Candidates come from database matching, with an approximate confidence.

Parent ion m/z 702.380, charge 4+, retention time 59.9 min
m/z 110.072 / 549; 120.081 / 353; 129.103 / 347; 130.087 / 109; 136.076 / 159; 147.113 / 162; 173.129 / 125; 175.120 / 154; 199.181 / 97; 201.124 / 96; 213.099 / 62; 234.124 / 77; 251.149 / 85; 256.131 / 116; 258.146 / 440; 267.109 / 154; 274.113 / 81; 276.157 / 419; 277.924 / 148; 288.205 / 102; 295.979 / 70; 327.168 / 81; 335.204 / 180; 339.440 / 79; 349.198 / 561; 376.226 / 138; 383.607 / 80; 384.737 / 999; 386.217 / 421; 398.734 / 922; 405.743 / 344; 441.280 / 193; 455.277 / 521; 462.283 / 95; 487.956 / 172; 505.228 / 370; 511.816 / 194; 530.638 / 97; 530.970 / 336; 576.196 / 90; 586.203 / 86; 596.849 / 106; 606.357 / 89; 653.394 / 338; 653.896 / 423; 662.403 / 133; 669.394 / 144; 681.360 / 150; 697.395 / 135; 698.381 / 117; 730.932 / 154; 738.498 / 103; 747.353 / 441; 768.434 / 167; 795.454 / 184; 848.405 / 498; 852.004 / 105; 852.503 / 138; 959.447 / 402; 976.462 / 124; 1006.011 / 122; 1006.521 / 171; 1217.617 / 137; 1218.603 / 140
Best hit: RKQFHVLLSTIHELQQTLENDEK (99%)
Modifications: none | Explained intensity: 62% | Source protein: THO complex subunit 7 (THOC7, Q6I9Y2) | Order not shown by the fragments: R1-H5, S9-I11, L18-E19, N20-D21
Fragment annotation:
m/z 110.072 / 549 [H immonium]; 120.081 / 353 [F immonium]; 129.103 / 347 [y1-H2O]; 130.087 / 109 [y1-NH3]; 136.076 / 159 [unassigned]; 147.113 / 162 [y1]; 173.129 / 125 [internal LS-CO]; 175.120 / 154 [unassigned]; 199.181 / 97 [unassigned]; 201.124 / 96 [internal LS]; 213.099 / 62 [unassigned]; 234.124 / 77 [unassigned]; 251.149 / 85 [internal IH]; 256.131 / 116 [unassigned]; 258.146 / 440 [y2-H2O]; 267.109 / 154 [internal HE]; 274.113 / 81 [unassigned]; 276.157 / 419 [y2]; 277.924 / 148 [unassigned]; 288.205 / 102 [unassigned]; 295.979 / 70 [unassigned]; 327.168 / 81 [unassigned]; 335.204 / 180 [unassigned]; 339.440 / 79 [unassigned]; 349.198 / 561 [b5++]; 376.226 / 138 [unassigned]; 383.607 / 80 [unassigned]; 384.737 / 999 [unassigned]; 386.217 / 421 [unassigned]; 398.734 / 922 [b6++]; 405.743 / 344 [unassigned]; 441.280 / 193 [unassigned]; 455.277 / 521 [b7++]; 462.283 / 95 [unassigned]; 487.956 / 172 [unassigned]; 505.228 / 370 [y4]; 511.816 / 194 [b8++]; 530.638 / 97 [b13+++]; 530.970 / 336 [unassigned]; 576.196 / 90 [unassigned]; 586.203 / 86 [unassigned]; 596.849 / 106 [b10-H2O++]; 606.357 / 89 [unassigned]; 653.394 / 338 [b11-H2O++]; 653.896 / 423 [b11-NH3++]; 662.403 / 133 [b11++]; 669.394 / 144 [a5]; 681.360 / 150 [unassigned]; 697.395 / 135 [b5]; 698.381 / 117 [unassigned]; 730.932 / 154 [b12++]; 738.498 / 103 [unassigned]; 747.353 / 441 [y6]; 768.434 / 167 [unassigned]; 795.454 / 184 [b13++]; 848.405 / 498 [y7]; 852.004 / 105 [b14++]; 852.503 / 138 [b14++ isotope]; 959.447 / 402 [y8-NH3]; 976.462 / 124 [y8]; 1006.011 / 122 [unassigned]; 1006.521 / 171 [unassigned]; 1217.617 / 137 [y10]; 1218.603 / 140 [unassigned]

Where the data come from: The specimen is from Homo sapiens. The protein sample was treated with trypsin for digestion. The peptide ions were fragmented by HCD.